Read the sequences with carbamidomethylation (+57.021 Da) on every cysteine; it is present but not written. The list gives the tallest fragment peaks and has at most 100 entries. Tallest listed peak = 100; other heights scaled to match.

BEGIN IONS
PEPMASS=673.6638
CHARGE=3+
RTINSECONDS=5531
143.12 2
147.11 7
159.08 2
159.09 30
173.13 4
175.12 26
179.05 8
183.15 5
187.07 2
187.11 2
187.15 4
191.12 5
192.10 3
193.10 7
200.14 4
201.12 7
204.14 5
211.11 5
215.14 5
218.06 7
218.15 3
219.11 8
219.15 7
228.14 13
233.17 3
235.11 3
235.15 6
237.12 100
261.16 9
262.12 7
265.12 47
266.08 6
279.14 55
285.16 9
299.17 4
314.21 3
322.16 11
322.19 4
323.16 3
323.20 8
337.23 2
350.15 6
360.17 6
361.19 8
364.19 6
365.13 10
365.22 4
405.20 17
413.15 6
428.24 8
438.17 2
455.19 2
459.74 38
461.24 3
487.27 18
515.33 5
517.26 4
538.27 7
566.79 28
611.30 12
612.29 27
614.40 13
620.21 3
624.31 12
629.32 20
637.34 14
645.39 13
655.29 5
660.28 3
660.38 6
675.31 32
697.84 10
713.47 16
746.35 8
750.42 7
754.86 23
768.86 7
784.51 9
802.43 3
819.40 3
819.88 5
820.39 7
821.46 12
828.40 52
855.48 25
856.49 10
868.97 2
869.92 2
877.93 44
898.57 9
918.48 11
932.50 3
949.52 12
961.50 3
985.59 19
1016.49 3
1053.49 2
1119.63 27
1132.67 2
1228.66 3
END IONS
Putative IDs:
* TYVFNFDVDTGDISNRR	99%
Chemical formula: C88H131N25O30 | Theoretical neutral mass: 2017.9494 Da | Precursor mass error: +10.0 ppm | Explained intensity: 39% | Protein match: Senescence marker protein-30, putative (IscW_ISCW022359, B7QF78) | Organism: Ixodes scapularis | Measured neutral mass: 2017.970 Da
Peak identities:
  175.12 y1
  237.12 a2
  265.12 b2
  323.20 y5++
  364.19 b3
  428.24 y3-NH3
  459.74 y8++
  517.26 y9++
  566.79 y10++
  624.31 y11++
  645.39 y5
  697.84 y12++
  746.35 y13-NH3++
  754.86 y13++
  819.88 y14-NH3++
  828.40 y14++
  877.93 y15++
  918.48 y8
  1016.49 y9-NH3

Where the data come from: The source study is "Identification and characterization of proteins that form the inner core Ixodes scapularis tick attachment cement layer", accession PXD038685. The study covers Ixodes scapularis and Oryctolagus cuniculus. Laser-captured cement from skin cryosections extracted in urea buffer, reduced (TCEP), alkylated (iodoacetamide), trypsin-digested in solution; nanoflow reversed-phase C18 LC-MS/MS on Easy NanoLC II with Q Exactive, searched against tick and rabbit proteins. The sample: extract: urea protein extract, trypsin digest. Digestion: trypsin. The instrument was Q Exactive HF.